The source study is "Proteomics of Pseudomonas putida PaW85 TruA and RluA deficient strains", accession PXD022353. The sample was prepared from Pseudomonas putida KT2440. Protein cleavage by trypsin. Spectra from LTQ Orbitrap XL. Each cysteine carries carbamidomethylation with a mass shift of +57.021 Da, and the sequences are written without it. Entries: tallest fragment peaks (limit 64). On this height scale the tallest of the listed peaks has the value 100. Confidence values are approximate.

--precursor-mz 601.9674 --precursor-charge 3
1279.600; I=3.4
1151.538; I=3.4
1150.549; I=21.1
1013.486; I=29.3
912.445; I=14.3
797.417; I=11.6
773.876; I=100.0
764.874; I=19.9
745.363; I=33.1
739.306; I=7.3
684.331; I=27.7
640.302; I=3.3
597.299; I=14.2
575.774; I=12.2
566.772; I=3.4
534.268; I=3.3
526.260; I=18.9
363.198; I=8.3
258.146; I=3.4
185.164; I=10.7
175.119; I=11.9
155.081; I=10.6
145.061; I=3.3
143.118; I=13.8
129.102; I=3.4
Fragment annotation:
145.061 b2
155.081 int GP
175.119 y1
258.146 b3
363.198 y3
526.260 y4
566.772 y10-H2O++
575.774 y10++
597.299 y5
640.302 y11++
684.331 y6
745.363 y13++
764.874 b15++
773.876 y14++
797.417 y7
912.445 y8
1013.486 y9
1150.549 y10
1279.600 y11
Leading candidate: SGIGPIEHTDLSAYSTR (99%)
Formula: C77H122N22O28
Calculated monoisotopic mass: 1802.8799 Da
Species: Pseudomonas putida
Residues the ladder does not order: S1-G2, P5-I6